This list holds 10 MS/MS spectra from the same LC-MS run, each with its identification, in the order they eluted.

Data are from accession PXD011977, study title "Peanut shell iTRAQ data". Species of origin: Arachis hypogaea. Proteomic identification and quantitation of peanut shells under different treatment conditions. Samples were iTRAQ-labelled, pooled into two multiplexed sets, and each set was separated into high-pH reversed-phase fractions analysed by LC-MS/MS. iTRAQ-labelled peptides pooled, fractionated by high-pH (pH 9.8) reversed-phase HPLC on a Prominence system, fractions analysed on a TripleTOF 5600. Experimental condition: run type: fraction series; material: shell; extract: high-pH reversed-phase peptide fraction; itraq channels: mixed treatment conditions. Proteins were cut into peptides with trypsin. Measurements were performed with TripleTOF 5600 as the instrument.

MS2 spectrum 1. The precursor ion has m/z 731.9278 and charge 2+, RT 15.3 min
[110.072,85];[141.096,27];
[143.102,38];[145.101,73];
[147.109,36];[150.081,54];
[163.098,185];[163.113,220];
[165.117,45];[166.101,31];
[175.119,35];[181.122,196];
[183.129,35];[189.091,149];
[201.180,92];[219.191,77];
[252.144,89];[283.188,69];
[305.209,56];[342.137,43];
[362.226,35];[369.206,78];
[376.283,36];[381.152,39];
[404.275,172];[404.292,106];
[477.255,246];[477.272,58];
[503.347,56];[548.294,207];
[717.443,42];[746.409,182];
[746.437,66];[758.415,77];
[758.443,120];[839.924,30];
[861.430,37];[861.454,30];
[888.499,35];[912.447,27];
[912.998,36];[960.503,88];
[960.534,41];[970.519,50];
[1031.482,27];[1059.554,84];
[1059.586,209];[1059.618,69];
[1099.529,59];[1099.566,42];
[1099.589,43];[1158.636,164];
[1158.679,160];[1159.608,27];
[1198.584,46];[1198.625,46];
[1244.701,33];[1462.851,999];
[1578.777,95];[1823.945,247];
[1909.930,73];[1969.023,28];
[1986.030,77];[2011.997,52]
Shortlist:
1) (+304.21)-VVVDGNLVTSR (90%)
Chemical formula: C56[13C]7H111N18[15N]O20
Theoretical neutral mass: 1461.8458 Da
Measured neutral mass: 1461.841 Da
Assigned peaks:
[110.072,85] = ?;[141.096,27] = ?;
[143.102,38] = ?;[145.101,73] = ?;
[147.109,36] = ?;[150.081,54] = ?;
[163.098,185] = ?;[163.113,220] = ?;
[165.117,45] = ?;[166.101,31] = ?;
[175.119,35] = y1;[181.122,196] = ?;
[183.129,35] = ?;[189.091,149] = ?;
[201.180,92] = ?;[219.191,77] = ?;
[252.144,89] = ?;[283.188,69] = ?;
[305.209,56] = intact tag;[342.137,43] = ?;
[362.226,35] = ?;[369.206,78] = ?;
[376.283,36] = a1;[381.152,39] = ?;
[404.275,172] = b1;[404.292,106] = ?;
[477.255,246] = ?;[477.272,58] = ?;
[503.347,56] = b2;[548.294,207] = ?;
[717.443,42] = b4;[746.409,182] = y7;
[746.437,66] = ?;[758.415,77] = ?;
[758.443,120] = ?;[839.924,30] = ?;
[861.430,37] = ?;[861.454,30] = y8;
[888.499,35] = b6;[912.447,27] = ?;
[912.998,36] = ?;[960.503,88] = y9;
[960.534,41] = ?;[970.519,50] = ?;
[1031.482,27] = ?;[1059.554,84] = ?;
[1059.586,209] = y10;[1059.618,69] = ?;
[1099.529,59] = ?;[1099.566,42] = ?;
[1099.589,43] = ?;[1158.636,164] = ?;
[1158.679,160] = ?;[1159.608,27] = ?;
[1198.584,46] = ?;[1198.625,46] = ?;
[1244.701,33] = ?;[1462.851,999] = p;
[1578.777,95] = ?;[1823.945,247] = ?;
[1909.930,73] = ?;[1969.023,28] = ?;
[1986.030,77] = ?;[2011.997,52] = ?

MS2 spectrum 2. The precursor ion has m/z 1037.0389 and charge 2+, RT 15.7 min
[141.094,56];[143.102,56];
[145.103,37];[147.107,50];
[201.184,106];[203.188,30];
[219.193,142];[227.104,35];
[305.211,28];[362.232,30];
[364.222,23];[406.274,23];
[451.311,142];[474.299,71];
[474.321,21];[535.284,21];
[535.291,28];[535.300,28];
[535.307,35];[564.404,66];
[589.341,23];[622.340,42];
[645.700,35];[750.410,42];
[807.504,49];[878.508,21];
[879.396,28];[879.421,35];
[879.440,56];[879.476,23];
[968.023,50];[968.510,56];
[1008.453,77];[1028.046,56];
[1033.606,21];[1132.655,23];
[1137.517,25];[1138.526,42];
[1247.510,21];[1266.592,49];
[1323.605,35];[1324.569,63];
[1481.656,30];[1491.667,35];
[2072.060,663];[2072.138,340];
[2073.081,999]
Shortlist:
1) (+304.21)-TESQEEEEGWLK(+304.21) (90%)
Chemical formula: C76[13C]14H141N21[15N]2O32
Theoretical neutral mass: 2072.0523 Da
Measured neutral mass: 2072.063 Da
Assigned peaks:
[141.094,56] = ?;[143.102,56] = ?;
[145.103,37] = ?;[147.107,50] = ?;
[201.184,106] = ?;[203.188,30] = ?;
[219.193,142] = ?;[227.104,35] = ?;
[305.211,28] = intact tag;[362.232,30] = ?;
[364.222,23] = ?;[406.274,23] = ?;
[451.311,142] = y1;[474.299,71] = ?;
[474.321,21] = ?;[535.284,21] = ?;
[535.291,28] = ?;[535.300,28] = b2;
[535.307,35] = ?;[564.404,66] = y2;
[589.341,23] = ?;[622.340,42] = b3;
[645.700,35] = ?;[750.410,42] = ?;
[807.504,49] = y4;[878.508,21] = ?;
[879.396,28] = ?;[879.421,35] = ?;
[879.440,56] = b5;[879.476,23] = ?;
[968.023,50] = ?;[968.510,56] = ?;
[1008.453,77] = ?;[1028.046,56] = p-H2O^2;
[1033.606,21] = ?;[1132.655,23] = ?;
[1137.517,25] = b7;[1138.526,42] = ?;
[1247.510,21] = ?;[1266.592,49] = ?;
[1323.605,35] = b9;[1324.569,63] = ?;
[1481.656,30] = ?;[1491.667,35] = b10-H2O;
[2072.060,663] = ?;[2072.138,340] = ?;
[2073.081,999] = ?

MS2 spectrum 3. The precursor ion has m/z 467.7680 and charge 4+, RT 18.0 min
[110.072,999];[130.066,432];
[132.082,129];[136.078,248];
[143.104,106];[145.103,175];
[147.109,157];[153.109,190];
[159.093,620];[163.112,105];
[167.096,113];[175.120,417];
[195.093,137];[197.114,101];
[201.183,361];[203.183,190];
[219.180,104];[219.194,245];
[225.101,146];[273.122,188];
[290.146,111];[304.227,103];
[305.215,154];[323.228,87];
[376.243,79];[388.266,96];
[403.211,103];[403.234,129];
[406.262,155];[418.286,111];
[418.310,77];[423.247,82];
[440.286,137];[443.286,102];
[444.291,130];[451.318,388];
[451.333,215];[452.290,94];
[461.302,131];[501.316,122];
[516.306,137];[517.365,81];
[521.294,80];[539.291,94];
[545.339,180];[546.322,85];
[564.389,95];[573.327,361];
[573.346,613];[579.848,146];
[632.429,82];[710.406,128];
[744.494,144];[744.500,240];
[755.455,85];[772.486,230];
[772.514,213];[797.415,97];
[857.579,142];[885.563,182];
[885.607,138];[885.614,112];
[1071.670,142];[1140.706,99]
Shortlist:
1) (+304.21)-RTPLLWSHGIIDR (98%)
Chemical formula: C78[13C]7H138N25[15N]O21
Theoretical neutral mass: 1867.0735 Da
Measured neutral mass: 1867.043 Da
Assigned peaks:
[110.072,999] = H immonium;[130.066,432] = ?;
[132.082,129] = ?;[136.078,248] = ?;
[143.104,106] = ?;[145.103,175] = ?;
[147.109,157] = ?;[153.109,190] = ?;
[159.093,620] = W immonium;[163.112,105] = ?;
[167.096,113] = ?;[175.120,417] = y1;
[195.093,137] = ?;[197.114,101] = ?;
[201.183,361] = ?;[203.183,190] = ?;
[219.180,104] = ?;[219.194,245] = ?;
[225.101,146] = ?;[273.122,188] = y2-NH3;
[290.146,111] = y2;[304.227,103] = ?;
[305.215,154] = intact tag;[323.228,87] = ?;
[376.243,79] = ?;[388.266,96] = ?;
[403.211,103] = ?;[403.234,129] = y3;
[406.262,155] = ?;[418.286,111] = ?;
[418.310,77] = ?;[423.247,82] = ?;
[440.286,137] = ?;[443.286,102] = ?;
[444.291,130] = ?;[451.318,388] = ?;
[451.333,215] = ?;[452.290,94] = ?;
[461.302,131] = ?;[501.316,122] = ?;
[516.306,137] = y4;[517.365,81] = ?;
[521.294,80] = ?;[539.291,94] = ?;
[545.339,180] = b2-NH3;[546.322,85] = ?;
[564.389,95] = ?;[573.327,361] = y5;
[573.346,613] = ?;[579.848,146] = b7^2;
[632.429,82] = ?;[710.406,128] = y6;
[744.494,144] = ?;[744.500,240] = a4;
[755.455,85] = ?;[772.486,230] = b4;
[772.514,213] = ?;[797.415,97] = y7;
[857.579,142] = ?;[885.563,182] = ?;
[885.607,138] = ?;[885.614,112] = ?;
[1071.670,142] = b6;[1140.706,99] = b7-H2O

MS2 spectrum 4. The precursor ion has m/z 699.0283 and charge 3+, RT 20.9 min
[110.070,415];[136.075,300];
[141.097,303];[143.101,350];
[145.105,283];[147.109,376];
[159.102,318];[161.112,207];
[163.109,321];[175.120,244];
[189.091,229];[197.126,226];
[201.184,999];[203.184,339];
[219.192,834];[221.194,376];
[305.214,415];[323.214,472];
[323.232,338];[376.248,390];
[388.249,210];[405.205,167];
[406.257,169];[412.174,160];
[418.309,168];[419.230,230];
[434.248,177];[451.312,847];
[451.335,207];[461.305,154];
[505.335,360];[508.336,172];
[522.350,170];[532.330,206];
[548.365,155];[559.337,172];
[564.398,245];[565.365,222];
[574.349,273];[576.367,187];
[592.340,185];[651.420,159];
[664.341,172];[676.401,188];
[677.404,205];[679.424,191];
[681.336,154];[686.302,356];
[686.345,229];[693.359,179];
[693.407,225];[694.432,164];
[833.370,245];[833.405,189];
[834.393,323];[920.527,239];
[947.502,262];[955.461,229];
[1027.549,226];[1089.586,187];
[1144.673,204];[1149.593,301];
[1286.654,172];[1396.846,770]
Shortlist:
1) (+304.21)-TVSTINNDIFGSHTER (99%)
Chemical formula: C82[13C]7H143N26[15N]O31
Theoretical neutral mass: 2094.0649 Da
Measured neutral mass: 2094.063 Da
Assigned peaks:
[110.070,415] = H immonium;[136.075,300] = ?;
[141.097,303] = ?;[143.101,350] = ?;
[145.105,283] = ?;[147.109,376] = ?;
[159.102,318] = ?;[161.112,207] = ?;
[163.109,321] = ?;[175.120,244] = y1;
[189.091,229] = ?;[197.126,226] = ?;
[201.184,999] = ?;[203.184,339] = ?;
[219.192,834] = ?;[221.194,376] = ?;
[305.214,415] = ?;[323.214,472] = ?;
[323.232,338] = ?;[376.248,390] = ?;
[388.249,210] = ?;[405.205,167] = y3;
[406.257,169] = b1;[412.174,160] = ?;
[418.309,168] = ?;[419.230,230] = ?;
[434.248,177] = ?;[451.312,847] = ?;
[451.335,207] = ?;[461.305,154] = ?;
[505.335,360] = b2;[508.336,172] = ?;
[522.350,170] = ?;[532.330,206] = ?;
[548.365,155] = ?;[559.337,172] = ?;
[564.398,245] = ?;[565.365,222] = ?;
[574.349,273] = b3-H2O;[576.367,187] = ?;
[592.340,185] = ?;[651.420,159] = ?;
[664.341,172] = ?;[676.401,188] = ?;
[677.404,205] = ?;[679.424,191] = ?;
[681.336,154] = ?;[686.302,356] = ?;
[686.345,229] = ?;[693.359,179] = p-NH3^3;
[693.407,225] = b4;[694.432,164] = ?;
[833.370,245] = ?;[833.405,189] = y7;
[834.393,323] = ?;[920.527,239] = b6;
[947.502,262] = ?;[955.461,229] = ?;
[1027.549,226] = ?;[1089.586,187] = ?;
[1144.673,204] = ?;[1149.593,301] = b8;
[1286.654,172] = ?;[1396.846,770] = ?

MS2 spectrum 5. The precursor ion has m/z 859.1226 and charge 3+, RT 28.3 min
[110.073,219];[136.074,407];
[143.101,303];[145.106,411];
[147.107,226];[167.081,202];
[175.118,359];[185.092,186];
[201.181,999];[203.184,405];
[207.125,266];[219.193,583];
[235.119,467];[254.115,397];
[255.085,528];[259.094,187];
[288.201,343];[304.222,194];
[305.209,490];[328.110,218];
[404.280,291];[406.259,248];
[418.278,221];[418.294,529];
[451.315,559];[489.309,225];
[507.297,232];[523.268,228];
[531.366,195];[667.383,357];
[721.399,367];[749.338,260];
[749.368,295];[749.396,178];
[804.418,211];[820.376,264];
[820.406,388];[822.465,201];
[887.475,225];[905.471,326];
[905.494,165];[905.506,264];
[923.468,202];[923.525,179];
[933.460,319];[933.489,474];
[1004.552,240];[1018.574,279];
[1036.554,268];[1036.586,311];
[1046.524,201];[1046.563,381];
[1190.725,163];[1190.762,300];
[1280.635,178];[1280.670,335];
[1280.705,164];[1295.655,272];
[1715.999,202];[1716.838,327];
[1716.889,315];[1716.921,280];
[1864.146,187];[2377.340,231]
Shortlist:
1) (+304.21)-LITEADGYQPHLIAPEQGYR (90%)
Chemical formula: C109[13C]7H179N30[15N]O35
Theoretical neutral mass: 2574.3385 Da
Measured neutral mass: 2574.346 Da
Assigned peaks:
[110.073,219] = H immonium;[136.074,407] = Y immonium;
[143.101,303] = ?;[145.106,411] = ?;
[147.107,226] = ?;[167.081,202] = ?;
[175.118,359] = y1;[185.092,186] = ?;
[201.181,999] = ?;[203.184,405] = ?;
[207.125,266] = ?;[219.193,583] = ?;
[235.119,467] = ?;[254.115,397] = ?;
[255.085,528] = ?;[259.094,187] = ?;
[288.201,343] = ?;[304.222,194] = ?;
[305.209,490] = intact tag;[328.110,218] = ?;
[404.280,291] = ?;[406.259,248] = ?;
[418.278,221] = ?;[418.294,529] = b1;
[451.315,559] = ?;[489.309,225] = ?;
[507.297,232] = ?;[523.268,228] = y4;
[531.366,195] = ?;[667.383,357] = ?;
[721.399,367] = ?;[749.338,260] = ?;
[749.368,295] = y6;[749.396,178] = ?;
[804.418,211] = ?;[820.376,264] = ?;
[820.406,388] = y7;[822.465,201] = ?;
[887.475,225] = ?;[905.471,326] = ?;
[905.494,165] = b14-NH3^2;[905.506,264] = ?;
[923.468,202] = ?;[923.525,179] = ?;
[933.460,319] = ?;[933.489,474] = y8;
[1004.552,240] = b7;[1018.574,279] = ?;
[1036.554,268] = ?;[1036.586,311] = ?;
[1046.524,201] = ?;[1046.563,381] = y9;
[1190.725,163] = ?;[1190.762,300] = ?;
[1280.635,178] = ?;[1280.670,335] = y11;
[1280.705,164] = ?;[1295.655,272] = b9;
[1715.999,202] = ?;[1716.838,327] = ?;
[1716.889,315] = ?;[1716.921,280] = ?;
[1864.146,187] = ?;[2377.340,231] = ?

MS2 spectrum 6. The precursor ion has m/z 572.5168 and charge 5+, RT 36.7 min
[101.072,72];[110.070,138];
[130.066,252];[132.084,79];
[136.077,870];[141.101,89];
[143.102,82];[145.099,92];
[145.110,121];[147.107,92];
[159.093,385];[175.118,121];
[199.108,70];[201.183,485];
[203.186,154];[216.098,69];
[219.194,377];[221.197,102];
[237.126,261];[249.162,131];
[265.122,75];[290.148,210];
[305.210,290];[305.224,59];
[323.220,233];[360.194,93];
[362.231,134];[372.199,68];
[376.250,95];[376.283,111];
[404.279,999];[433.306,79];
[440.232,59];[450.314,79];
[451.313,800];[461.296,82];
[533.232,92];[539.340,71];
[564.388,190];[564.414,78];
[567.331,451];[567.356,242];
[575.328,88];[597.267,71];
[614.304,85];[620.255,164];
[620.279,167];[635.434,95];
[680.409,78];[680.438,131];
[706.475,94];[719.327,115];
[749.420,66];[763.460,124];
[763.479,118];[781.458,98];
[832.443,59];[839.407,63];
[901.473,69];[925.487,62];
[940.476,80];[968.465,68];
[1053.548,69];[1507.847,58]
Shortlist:
1) (+304.21)-VYLTYLNTRPPSWEQAAIK(+304.21) (90%)
Chemical formula: C119[13C]14H208N32[15N]2O35
Theoretical neutral mass: 2857.5952 Da
Measured neutral mass: 2857.548 Da
Assigned peaks:
[101.072,72] = ?;[110.070,138] = ?;
[130.066,252] = ?;[132.084,79] = ?;
[136.077,870] = Y immonium;[141.101,89] = ?;
[143.102,82] = ?;[145.099,92] = ?;
[145.110,121] = ?;[147.107,92] = ?;
[159.093,385] = W immonium;[175.118,121] = ?;
[199.108,70] = ?;[201.183,485] = ?;
[203.186,154] = ?;[216.098,69] = ?;
[219.194,377] = ?;[221.197,102] = ?;
[237.126,261] = ?;[249.162,131] = ?;
[265.122,75] = ?;[290.148,210] = ?;
[305.210,290] = intact tag;[305.224,59] = ?;
[323.220,233] = ?;[360.194,93] = ?;
[362.231,134] = ?;[372.199,68] = NTR internal;
[376.250,95] = ?;[376.283,111] = a1;
[404.279,999] = b1;[433.306,79] = y1-H2O;
[440.232,59] = ?;[450.314,79] = ?;
[451.313,800] = y1;[461.296,82] = ?;
[533.232,92] = ?;[539.340,71] = a2;
[564.388,190] = ?;[564.414,78] = ?;
[567.331,451] = b2;[567.356,242] = ?;
[575.328,88] = y7^2;[597.267,71] = PPSWE internal;
[614.304,85] = ?;[620.255,164] = ?;
[620.279,167] = ?;[635.434,95] = y3;
[680.409,78] = ?;[680.438,131] = ?;
[706.475,94] = y4;[719.327,115] = ?;
[749.420,66] = ?;[763.460,124] = b4-H2O;
[763.479,118] = ?;[781.458,98] = b4;
[832.443,59] = ?;[839.407,63] = ?;
[901.473,69] = ?;[925.487,62] = ?;
[940.476,80] = ?;[968.465,68] = ?;
[1053.548,69] = ?;[1507.847,58] = b10-H2O

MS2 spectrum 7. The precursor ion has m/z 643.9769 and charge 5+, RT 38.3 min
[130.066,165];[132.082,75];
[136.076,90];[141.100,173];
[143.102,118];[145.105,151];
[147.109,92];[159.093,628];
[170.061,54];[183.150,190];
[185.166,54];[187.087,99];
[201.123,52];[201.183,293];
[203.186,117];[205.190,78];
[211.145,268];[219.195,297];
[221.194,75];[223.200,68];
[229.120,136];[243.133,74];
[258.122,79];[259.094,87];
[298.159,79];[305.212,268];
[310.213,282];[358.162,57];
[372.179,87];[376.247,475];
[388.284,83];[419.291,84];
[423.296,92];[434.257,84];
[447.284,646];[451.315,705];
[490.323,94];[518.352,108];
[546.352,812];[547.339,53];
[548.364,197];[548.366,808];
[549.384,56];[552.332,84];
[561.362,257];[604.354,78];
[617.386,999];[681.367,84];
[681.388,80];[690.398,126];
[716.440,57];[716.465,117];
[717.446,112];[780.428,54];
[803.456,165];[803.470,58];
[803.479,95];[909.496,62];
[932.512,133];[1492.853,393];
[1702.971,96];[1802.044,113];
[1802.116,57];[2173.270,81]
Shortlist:
1) (+304.21)-AAVAWEAGK(+304.21)PLVIEEVEVAPPK(+304.21) (99%)
Chemical formula: C128[13C]21H243N34[15N]3O40
Theoretical neutral mass: 3214.8734 Da
Measured neutral mass: 3214.848 Da
Assigned peaks:
[130.066,165] = ?;[132.082,75] = ?;
[136.076,90] = ?;[141.100,173] = ?;
[143.102,118] = ?;[145.105,151] = ?;
[147.109,92] = ?;[159.093,628] = W immonium;
[170.061,54] = ?;[183.150,190] = ?;
[185.166,54] = ?;[187.087,99] = ?;
[201.123,52] = ?;[201.183,293] = ?;
[203.186,117] = ?;[205.190,78] = ?;
[211.145,268] = ?;[219.195,297] = ?;
[221.194,75] = ?;[223.200,68] = ?;
[229.120,136] = ?;[243.133,74] = IE internal;
[258.122,79] = AW internal;[259.094,87] = ?;
[298.159,79] = ?;[305.212,268] = intact tag;
[310.213,282] = ?;[358.162,57] = ?;
[372.179,87] = ?;[376.247,475] = b1;
[388.284,83] = ?;[419.291,84] = a2;
[423.296,92] = PLVI internal;[434.257,84] = ?;
[447.284,646] = b2;[451.315,705] = y1;
[490.323,94] = GK(+304.21) internal;[518.352,108] = a3;
[546.352,812] = b3;[547.339,53] = ?;
[548.364,197] = ?;[548.366,808] = y2;
[549.384,56] = ?;[552.332,84] = PLVIE internal;
[561.362,257] = AGK(+304.21) internal;[604.354,78] = ?;
[617.386,999] = b4;[681.367,84] = ?;
[681.388,80] = ?;[690.398,126] = ?;
[716.440,57] = ?;[716.465,117] = y4;
[717.446,112] = ?;[780.428,54] = ?;
[803.456,165] = ?;[803.470,58] = b5;
[803.479,95] = ?;[909.496,62] = ?;
[932.512,133] = b6;[1492.853,393] = b9;
[1702.971,96] = b11;[1802.044,113] = b12;
[1802.116,57] = ?;[2173.270,81] = b15

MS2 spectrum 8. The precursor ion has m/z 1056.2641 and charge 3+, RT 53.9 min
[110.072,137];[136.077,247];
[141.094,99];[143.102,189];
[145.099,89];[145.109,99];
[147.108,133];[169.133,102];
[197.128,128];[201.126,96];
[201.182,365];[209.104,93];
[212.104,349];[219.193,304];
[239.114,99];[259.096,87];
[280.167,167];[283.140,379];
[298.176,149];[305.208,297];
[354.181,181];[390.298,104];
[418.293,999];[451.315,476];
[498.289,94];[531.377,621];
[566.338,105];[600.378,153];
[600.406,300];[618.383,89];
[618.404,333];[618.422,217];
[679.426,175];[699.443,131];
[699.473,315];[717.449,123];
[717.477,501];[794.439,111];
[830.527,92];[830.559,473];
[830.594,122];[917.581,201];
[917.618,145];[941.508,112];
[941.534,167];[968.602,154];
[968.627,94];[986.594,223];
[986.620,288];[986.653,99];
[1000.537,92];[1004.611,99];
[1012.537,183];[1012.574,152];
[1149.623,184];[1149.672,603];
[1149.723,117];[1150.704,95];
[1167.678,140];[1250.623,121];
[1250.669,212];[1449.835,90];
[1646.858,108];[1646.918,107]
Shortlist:
1) (+304.21)-ILSVISSYPNAAPVTVTHAFDLDK(+304.21) (99%)
Chemical formula: C131[13C]14H232N34[15N]2O42
Theoretical neutral mass: 3165.7535 Da
Measured neutral mass: 3165.770 Da
Assigned peaks:
[110.072,137] = H immonium;[136.077,247] = Y immonium;
[141.094,99] = ?;[143.102,189] = ?;
[145.099,89] = ?;[145.109,99] = ?;
[147.108,133] = ?;[169.133,102] = PV-CO internal;
[197.128,128] = PV internal;[201.126,96] = ?;
[201.182,365] = ?;[209.104,93] = HA internal;
[212.104,349] = ?;[219.193,304] = ?;
[239.114,99] = TH internal;[259.096,87] = ?;
[280.167,167] = ?;[283.140,379] = PNA internal;
[298.176,149] = PVT internal;[305.208,297] = intact tag;
[354.181,181] = ?;[390.298,104] = a1;
[418.293,999] = b1;[451.315,476] = y1;
[498.289,94] = PVTVT internal;[531.377,621] = b2;
[566.338,105] = y2;[600.378,153] = ?;
[600.406,300] = b3-H2O;[618.383,89] = ?;
[618.404,333] = b3;[618.422,217] = ?;
[679.426,175] = y3;[699.443,131] = ?;
[699.473,315] = b4-H2O;[717.449,123] = ?;
[717.477,501] = b4;[794.439,111] = y4;
[830.527,92] = ?;[830.559,473] = b5;
[830.594,122] = ?;[917.581,201] = b6;
[917.618,145] = ?;[941.508,112] = ?;
[941.534,167] = y5;[968.602,154] = ?;
[968.627,94] = ?;[986.594,223] = ?;
[986.620,288] = b7-H2O;[986.653,99] = ?;
[1000.537,92] = y16^2;[1004.611,99] = b7;
[1012.537,183] = ?;[1012.574,152] = y6;
[1149.623,184] = y7;[1149.672,603] = b8-H2O;
[1149.723,117] = ?;[1150.704,95] = ?;
[1167.678,140] = b8;[1250.623,121] = ?;
[1250.669,212] = y8;[1449.835,90] = b11;
[1646.858,108] = ?;[1646.918,107] = y12

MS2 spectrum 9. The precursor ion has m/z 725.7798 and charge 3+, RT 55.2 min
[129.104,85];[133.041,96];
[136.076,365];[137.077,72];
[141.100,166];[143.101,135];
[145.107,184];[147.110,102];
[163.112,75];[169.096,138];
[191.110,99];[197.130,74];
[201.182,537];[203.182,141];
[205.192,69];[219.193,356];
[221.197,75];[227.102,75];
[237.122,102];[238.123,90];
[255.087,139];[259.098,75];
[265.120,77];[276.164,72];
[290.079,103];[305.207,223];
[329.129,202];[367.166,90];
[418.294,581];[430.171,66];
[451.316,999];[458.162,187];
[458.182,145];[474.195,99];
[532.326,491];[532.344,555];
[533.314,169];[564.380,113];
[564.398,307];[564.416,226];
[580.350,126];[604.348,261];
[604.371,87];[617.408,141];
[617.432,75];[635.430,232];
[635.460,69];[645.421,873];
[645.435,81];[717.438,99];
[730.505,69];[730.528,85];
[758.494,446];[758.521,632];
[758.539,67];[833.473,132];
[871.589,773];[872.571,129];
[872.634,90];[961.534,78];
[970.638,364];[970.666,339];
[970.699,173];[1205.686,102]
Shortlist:
1) (+304.21)-LNLLLVPAC(+57.02)ELAIK(+304.21) (99%)
Chemical formula: C86[13C]14H175N23[15N]2O25S
Theoretical neutral mass: 2174.3322 Da
Measured neutral mass: 2174.318 Da
Assigned peaks:
[129.104,85] = ?;[133.041,96] = C(cam) immonium;
[136.076,365] = ?;[137.077,72] = ?;
[141.100,166] = PA-CO internal;[143.101,135] = ?;
[145.107,184] = ?;[147.110,102] = ?;
[163.112,75] = ?;[169.096,138] = PA internal;
[191.110,99] = ?;[197.130,74] = VP internal;
[201.182,537] = ?;[203.182,141] = ?;
[205.192,69] = ?;[219.193,356] = ?;
[221.197,75] = ?;[227.102,75] = ?;
[237.122,102] = ?;[238.123,90] = ?;
[255.087,139] = ?;[259.098,75] = ?;
[265.120,77] = ?;[276.164,72] = ?;
[290.079,103] = C(+57.02)E internal;[305.207,223] = ?;
[329.129,202] = PAC(+57.02) internal;[367.166,90] = ?;
[418.294,581] = b1;[430.171,66] = ?;
[451.316,999] = y1;[458.162,187] = ?;
[458.182,145] = ?;[474.195,99] = ?;
[532.326,491] = ?;[532.344,555] = b2;
[533.314,169] = ?;[564.380,113] = ?;
[564.398,307] = y2;[564.416,226] = ?;
[580.350,126] = ?;[604.348,261] = ?;
[604.371,87] = ?;[617.408,141] = ?;
[617.432,75] = a3;[635.430,232] = y3;
[635.460,69] = ?;[645.421,873] = b3;
[645.435,81] = ?;[717.438,99] = ?;
[730.505,69] = y4-H2O;[730.528,85] = ?;
[758.494,446] = ?;[758.521,632] = b4;
[758.539,67] = ?;[833.473,132] = ?;
[871.589,773] = b5;[872.571,129] = ?;
[872.634,90] = ?;[961.534,78] = ?;
[970.638,364] = ?;[970.666,339] = b6;
[970.699,173] = ?;[1205.686,102] = y8

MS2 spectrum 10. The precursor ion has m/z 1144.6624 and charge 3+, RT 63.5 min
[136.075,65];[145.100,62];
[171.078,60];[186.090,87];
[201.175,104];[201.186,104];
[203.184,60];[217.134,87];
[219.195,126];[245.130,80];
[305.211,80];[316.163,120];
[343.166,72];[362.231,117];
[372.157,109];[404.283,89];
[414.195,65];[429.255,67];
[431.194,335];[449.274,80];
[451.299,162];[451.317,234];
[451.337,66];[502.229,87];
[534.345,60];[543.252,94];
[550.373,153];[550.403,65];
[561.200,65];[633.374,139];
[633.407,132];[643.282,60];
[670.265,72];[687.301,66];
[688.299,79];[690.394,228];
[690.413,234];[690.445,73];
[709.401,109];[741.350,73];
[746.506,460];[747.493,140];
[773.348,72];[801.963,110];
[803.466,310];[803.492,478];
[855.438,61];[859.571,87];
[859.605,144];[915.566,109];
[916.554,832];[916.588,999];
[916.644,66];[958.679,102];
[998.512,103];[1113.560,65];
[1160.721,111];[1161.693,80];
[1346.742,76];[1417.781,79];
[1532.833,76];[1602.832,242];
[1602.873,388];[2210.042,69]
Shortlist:
1) (+304.21)-GSLAGLLPFADANAVVLDMANEVLPVVK(+304.21) (90%)
Chemical formula: C142[13C]14H259N37[15N]2O44S
Theoretical neutral mass: 3430.9359 Da
Measured neutral mass: 3430.965 Da
Assigned peaks:
[136.075,65] = ?;[145.100,62] = ?;
[171.078,60] = ?;[186.090,87] = ?;
[201.175,104] = ?;[201.186,104] = ?;
[203.184,60] = ?;[217.134,87] = ?;
[219.195,126] = ?;[245.130,80] = ?;
[305.211,80] = intact tag;[316.163,120] = PFA internal;
[343.166,72] = ?;[362.231,117] = b1;
[372.157,109] = ?;[404.283,89] = ?;
[414.195,65] = ANEV internal;[429.255,67] = ?;
[431.194,335] = PFAD internal;[449.274,80] = b2;
[451.299,162] = ?;[451.317,234] = y1;
[451.337,66] = ?;[502.229,87] = PFADA internal;
[534.345,60] = a3;[543.252,94] = ?;
[550.373,153] = ?;[550.403,65] = ?;
[561.200,65] = ?;[633.374,139] = ?;
[633.407,132] = ?;[643.282,60] = ?;
[670.265,72] = ?;[687.301,66] = ?;
[688.299,79] = ?;[690.394,228] = ?;
[690.413,234] = b5;[690.445,73] = ?;
[709.401,109] = ?;[741.350,73] = ?;
[746.506,460] = y4;[747.493,140] = ?;
[773.348,72] = ?;[801.963,110] = ?;
[803.466,310] = ?;[803.492,478] = b6;
[855.438,61] = ?;[859.571,87] = ?;
[859.605,144] = y5;[915.566,109] = ?;
[916.554,832] = ?;[916.588,999] = b7;
[916.644,66] = ?;[958.679,102] = y6;
[998.512,103] = ?;[1113.560,65] = ?;
[1160.721,111] = b9;[1161.693,80] = ?;
[1346.742,76] = b11;[1417.781,79] = b12;
[1532.833,76] = ?;[1602.832,242] = ?;
[1602.873,388] = b14;[2210.042,69] = ?